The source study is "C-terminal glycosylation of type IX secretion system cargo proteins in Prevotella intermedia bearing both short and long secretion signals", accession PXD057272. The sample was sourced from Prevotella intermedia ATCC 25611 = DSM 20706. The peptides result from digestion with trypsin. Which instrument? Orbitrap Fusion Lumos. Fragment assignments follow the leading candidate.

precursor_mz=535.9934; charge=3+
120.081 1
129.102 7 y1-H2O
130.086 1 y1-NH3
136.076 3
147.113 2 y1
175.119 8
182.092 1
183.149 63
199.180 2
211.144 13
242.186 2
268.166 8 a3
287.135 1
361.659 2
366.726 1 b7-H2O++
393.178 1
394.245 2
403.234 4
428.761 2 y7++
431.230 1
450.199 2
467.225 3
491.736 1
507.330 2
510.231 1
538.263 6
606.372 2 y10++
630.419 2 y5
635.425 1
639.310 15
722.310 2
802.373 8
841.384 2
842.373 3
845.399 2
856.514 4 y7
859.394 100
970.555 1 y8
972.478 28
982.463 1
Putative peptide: [-17.0265]-QAIVLKNPELELKK
Confidence: very likely
Formula: C74H128N18O21
Share of listed intensity explained: 10%
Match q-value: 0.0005